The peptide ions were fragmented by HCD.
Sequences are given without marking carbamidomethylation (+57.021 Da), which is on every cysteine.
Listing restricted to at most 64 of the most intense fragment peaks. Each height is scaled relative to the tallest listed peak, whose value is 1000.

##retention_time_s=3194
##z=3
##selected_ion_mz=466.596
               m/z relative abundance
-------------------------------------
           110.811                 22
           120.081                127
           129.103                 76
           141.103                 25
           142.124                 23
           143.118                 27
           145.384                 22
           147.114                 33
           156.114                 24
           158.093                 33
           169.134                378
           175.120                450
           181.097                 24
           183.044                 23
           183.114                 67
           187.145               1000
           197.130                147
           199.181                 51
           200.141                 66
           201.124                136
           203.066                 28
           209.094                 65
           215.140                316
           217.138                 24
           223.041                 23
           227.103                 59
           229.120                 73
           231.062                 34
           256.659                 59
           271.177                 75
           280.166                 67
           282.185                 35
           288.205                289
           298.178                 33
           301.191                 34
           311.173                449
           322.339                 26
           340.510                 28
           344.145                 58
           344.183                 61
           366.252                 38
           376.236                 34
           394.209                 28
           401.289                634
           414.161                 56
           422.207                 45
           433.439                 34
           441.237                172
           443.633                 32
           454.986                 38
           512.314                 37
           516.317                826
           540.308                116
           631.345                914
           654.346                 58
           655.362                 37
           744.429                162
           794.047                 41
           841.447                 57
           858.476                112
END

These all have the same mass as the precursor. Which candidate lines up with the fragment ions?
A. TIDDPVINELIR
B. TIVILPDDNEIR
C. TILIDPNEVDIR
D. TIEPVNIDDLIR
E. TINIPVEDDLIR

TIEPVNIDDLIR, candidate D.

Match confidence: 0.99
Marked peaks:
- 158.09: y1-NH3
- 175.12: y1
- 187.15: a2
- 197.13: b2-H2O
- 201.12: int ID-CO
- 203.07: int DD-CO
- 209.09: int EP-H2O
- 215.14: b2
- 227.10: int EP
- 229.12: int ID
- 231.06: int DD
- 271.18: y2-NH3
- 288.21: y2
- 311.17: int PVN
- 344.15: int IDD
- 344.18: b3
- 401.29: y3
- 441.24: b4
- 512.31: a5
- 516.32: y4
- 540.31: b5
- 631.35: y5
- 654.35: b6
- 744.43: y6
- 841.45: y7-NH3
- 858.48: y7